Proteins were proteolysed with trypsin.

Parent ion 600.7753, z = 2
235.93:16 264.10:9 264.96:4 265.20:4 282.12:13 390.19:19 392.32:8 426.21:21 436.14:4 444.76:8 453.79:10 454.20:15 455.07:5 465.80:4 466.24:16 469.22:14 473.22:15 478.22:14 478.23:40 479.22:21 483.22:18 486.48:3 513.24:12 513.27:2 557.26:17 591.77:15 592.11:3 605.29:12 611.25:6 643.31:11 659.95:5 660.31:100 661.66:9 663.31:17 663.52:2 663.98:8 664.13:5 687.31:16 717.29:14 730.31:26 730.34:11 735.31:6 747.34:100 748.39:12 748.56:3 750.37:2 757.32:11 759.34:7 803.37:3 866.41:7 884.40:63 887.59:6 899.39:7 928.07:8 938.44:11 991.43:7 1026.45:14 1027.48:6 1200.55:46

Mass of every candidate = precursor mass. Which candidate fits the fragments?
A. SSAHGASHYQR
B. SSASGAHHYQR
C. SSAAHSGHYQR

C

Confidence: 99%
Explained peaks:
| m/z | ion |
|---|---|
| 660.31 | y(5) |
| 747.34 | y(6) |
| 884.40 | y(7) |
| 1200.55 | precursor |
| 478.23 | y(8)²⁺ |
| 557.26 | y(10)²⁺ |
| 466.24 | y(3) |
| 591.77 | precursor-H2O²⁺ |
| 454.20 | b(5) |
| 469.22 | y(8)-H2O²⁺ |
| 1026.45 | b(10) |
| 282.12 | int. HSG |
| 938.44 | y(8)-NH3 |
| 730.34 | y(6)-NH3 |
| 866.41 | y(7)-H2O |
| 735.31 | b(8) |